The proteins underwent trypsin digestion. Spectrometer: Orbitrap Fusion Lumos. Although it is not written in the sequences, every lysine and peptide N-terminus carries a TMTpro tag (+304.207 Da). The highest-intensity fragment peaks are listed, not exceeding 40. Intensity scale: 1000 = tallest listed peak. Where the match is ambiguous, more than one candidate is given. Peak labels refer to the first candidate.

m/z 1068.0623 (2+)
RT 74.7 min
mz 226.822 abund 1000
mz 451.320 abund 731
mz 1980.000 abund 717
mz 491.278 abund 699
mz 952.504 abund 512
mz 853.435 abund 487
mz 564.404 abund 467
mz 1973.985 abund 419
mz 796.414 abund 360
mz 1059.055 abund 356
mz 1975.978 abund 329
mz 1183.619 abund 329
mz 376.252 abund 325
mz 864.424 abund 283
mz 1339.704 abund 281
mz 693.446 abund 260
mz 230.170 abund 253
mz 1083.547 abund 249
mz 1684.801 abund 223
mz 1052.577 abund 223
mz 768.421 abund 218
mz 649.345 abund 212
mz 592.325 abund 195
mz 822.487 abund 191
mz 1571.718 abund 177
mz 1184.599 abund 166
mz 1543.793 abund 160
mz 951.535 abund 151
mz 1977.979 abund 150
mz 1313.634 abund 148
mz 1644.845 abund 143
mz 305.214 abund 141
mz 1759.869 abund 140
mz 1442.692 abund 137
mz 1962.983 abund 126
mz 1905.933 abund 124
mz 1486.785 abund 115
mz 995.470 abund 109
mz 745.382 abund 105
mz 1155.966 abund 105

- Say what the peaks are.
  {"intact tag": 305.21, "b1+": 376.25, "y1+": 451.32, "b2+": 491.28, "y2+": 564.40, "b3+": 592.33, "b4+": 649.35, "y3+": 693.45, "a5+": 768.42, "b5+": 796.41, "y4+": 822.49, "b6+": 853.44, "y5+": 951.54, "b7+": 952.50, "y6+": 1052.58, "precursor-H2O++": 1059.06, "b8+": 1083.55, "y7+": 1183.62, "b9+": 1184.60, "b10+": 1313.63, "y9+": 1339.70, "y10+": 1486.79, "y11+": 1543.79, "b12+": 1571.72, "y12+": 1644.85, "b13+": 1684.80, "y13+": 1759.87}

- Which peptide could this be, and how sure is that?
  ADTGFGVMTEEELK [99%]